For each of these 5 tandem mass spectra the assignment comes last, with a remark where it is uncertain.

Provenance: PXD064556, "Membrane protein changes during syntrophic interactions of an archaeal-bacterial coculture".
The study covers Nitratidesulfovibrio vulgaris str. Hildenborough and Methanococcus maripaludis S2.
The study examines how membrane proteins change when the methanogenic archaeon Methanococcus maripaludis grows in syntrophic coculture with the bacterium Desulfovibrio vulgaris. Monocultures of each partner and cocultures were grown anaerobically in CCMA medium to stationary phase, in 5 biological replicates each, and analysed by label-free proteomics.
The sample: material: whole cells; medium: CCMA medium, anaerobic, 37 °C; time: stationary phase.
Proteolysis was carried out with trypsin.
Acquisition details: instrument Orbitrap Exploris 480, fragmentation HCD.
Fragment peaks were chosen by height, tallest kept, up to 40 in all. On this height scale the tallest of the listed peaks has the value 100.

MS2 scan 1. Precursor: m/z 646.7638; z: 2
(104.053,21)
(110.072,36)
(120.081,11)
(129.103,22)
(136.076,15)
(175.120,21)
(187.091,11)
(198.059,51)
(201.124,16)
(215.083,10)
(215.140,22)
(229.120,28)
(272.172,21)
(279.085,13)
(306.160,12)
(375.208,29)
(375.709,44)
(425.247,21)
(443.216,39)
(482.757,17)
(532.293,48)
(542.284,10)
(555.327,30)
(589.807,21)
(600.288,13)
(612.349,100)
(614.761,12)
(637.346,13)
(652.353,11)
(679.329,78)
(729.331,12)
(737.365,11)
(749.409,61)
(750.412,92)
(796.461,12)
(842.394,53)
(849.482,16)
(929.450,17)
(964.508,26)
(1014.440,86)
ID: M[+15.9949]MGDYPFEMR 0.50 / MM[+15.9949]GDYPFEMR 0.45
Source protein: Glycolate oxidase iron-sulfur subunit (DVU_3028, Q726S8)
What each peak is under the best match:
175.120	y1
306.160	y2
679.329	y5
842.394	y6
1014.440	y8
279.085	b2
614.761	precursor-CH4SO++
104.053	imm(M)
120.081	imm(F)
136.076	imm(Y)

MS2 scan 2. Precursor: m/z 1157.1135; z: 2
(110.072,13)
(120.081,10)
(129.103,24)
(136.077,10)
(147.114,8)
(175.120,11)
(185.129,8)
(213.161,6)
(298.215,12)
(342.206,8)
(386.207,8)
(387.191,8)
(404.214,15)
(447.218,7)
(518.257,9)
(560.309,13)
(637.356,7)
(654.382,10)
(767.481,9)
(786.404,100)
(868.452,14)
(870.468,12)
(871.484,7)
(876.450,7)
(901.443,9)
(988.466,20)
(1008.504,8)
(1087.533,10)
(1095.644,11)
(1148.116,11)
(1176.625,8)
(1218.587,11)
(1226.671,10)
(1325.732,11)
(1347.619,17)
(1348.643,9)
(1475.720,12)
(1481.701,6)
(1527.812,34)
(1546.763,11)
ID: IALLENLAKEMVSDPEGVQEK 0.99
Precursor mass error: +8.2 ppm
Source protein: Glycolate oxidase iron-sulfur subunit (DVU_3028, Q726S8)
Order not shown by the fragments: I1-A2, L4-N6, P15-E16, G17-V18, Q19-E20
What each peak is:
147.114	y1
404.214	y3
560.309	y5
786.404	y7
901.443	y8
988.466	y9
1087.533	y10
1218.587	y11
1347.619	y12
1475.720	y13
1546.763	y14
1008.504	y18++
185.129	b2
298.215	b3
654.382	b6
767.481	b7
1095.644	b10
1226.671	b11
1325.732	b12
1527.812	b14
129.103	y1-H2O
386.207	y3-H2O
387.191	y3-NH3
637.356	b6-NH3
868.452	b16-H2O++
1148.116	precursor-H2O++

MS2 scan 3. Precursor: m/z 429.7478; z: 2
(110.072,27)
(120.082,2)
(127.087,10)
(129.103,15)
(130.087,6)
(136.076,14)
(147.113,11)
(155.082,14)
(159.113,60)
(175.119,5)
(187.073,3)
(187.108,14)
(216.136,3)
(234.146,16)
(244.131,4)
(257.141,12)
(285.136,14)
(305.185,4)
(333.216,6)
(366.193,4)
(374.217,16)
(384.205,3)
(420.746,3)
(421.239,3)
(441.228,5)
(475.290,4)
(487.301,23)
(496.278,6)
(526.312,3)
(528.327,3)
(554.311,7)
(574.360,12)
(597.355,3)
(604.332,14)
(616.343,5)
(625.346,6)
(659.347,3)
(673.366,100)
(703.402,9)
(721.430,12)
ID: HFVGLASK 0.99
Precursor mass error: +5.9 ppm
Source protein: Glycolate oxidase iron-sulfur subunit (DVU_3028, Q726S8)
Order not shown by the fragments: none
What each peak is:
147.113	y1
234.146	y2
305.185	y3
475.290	y5
574.360	y6
721.430	y7
285.136	b2
384.205	b3
441.228	b4
554.311	b5
625.346	b6
129.103	y1-H2O
130.087	y1-NH3
216.136	y2-H2O
366.193	b3-H2O
257.141	a2
597.355	a6
420.746	precursor-H2O++
421.239	precursor-NH3++
110.072	imm(H)
120.082	imm(F)
Apparently also in the isolation window: SVGELGAAR/2 at m/z 430.24, with y1 175.119, b2 187.108, b3 244.131, y4 374.217, y5 487.301, y6 616.343, y7 673.366

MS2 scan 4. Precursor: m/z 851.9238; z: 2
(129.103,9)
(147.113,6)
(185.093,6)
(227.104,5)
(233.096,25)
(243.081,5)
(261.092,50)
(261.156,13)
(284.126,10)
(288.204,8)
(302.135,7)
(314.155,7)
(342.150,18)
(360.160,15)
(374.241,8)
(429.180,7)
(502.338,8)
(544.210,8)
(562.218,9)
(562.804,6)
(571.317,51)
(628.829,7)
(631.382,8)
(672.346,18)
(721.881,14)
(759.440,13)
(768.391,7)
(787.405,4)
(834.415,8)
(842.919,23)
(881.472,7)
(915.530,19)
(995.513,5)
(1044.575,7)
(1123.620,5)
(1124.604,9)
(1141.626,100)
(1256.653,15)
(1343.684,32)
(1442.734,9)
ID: EMVSDPEGVQEKLNK 0.99
Precursor mass error: +5.1 ppm
Source protein: Glycolate oxidase iron-sulfur subunit (DVU_3028, Q726S8)
Order not shown by the fragments: G8-V9
What each peak is:
147.113	y1
261.156	y2
374.241	y3
502.338	y4
631.382	y5
759.440	y6
915.530	y8
1044.575	y9
1141.626	y10
571.317	y10++
1256.653	y11
628.829	y11++
1343.684	y12
672.346	y12++
721.881	y13++
787.405	y14++
261.092	b2
360.160	b3
562.218	b5
129.103	y1-H2O
1123.620	y10-H2O
1124.604	y10-NH3
562.804	y10-NH3++
243.081	b2-H2O
342.150	b3-H2O
429.180	b4-H2O
544.210	b5-H2O
233.096	a2
842.919	precursor-H2O++
227.104	int. PE
284.126	int. PEG
302.135	int. VSD

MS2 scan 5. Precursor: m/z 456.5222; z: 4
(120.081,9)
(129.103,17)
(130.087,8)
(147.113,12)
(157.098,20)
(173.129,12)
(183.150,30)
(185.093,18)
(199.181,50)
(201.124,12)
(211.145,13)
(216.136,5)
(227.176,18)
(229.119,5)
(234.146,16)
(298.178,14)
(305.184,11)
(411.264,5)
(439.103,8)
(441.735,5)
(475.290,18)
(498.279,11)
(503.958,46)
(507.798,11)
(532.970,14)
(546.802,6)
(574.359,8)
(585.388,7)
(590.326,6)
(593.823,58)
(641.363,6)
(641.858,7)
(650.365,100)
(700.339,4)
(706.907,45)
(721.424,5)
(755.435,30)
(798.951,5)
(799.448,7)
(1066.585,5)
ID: ILSPIIGDRHFVGLASK 0.99
Precursor mass error: +7.2 ppm
Source protein: Glycolate oxidase iron-sulfur subunit (DVU_3028, Q726S8)
Order not shown by the fragments: G7-D8, R9-H10, G13-L14
What each peak is:
147.113	y1
234.146	y2
305.184	y3
475.290	y5
574.359	y6
721.424	y7
507.798	y9++
593.823	y11++
650.365	y12++
706.907	y13++
755.435	y14++
503.958	y14+++
798.951	y15++
532.970	y15+++
227.176	b2
411.264	b4
129.103	y1-H2O
130.087	y1-NH3
216.136	y2-H2O
201.124	y4-NH3++
641.363	y12-H2O++
641.858	y12-NH3++
199.181	a2
157.098	int. VG
183.150	int. PI-CO
185.093	int. SP
211.145	int. PI
298.178	int. LSP
120.081	imm(F)
799.448	y15++ M+1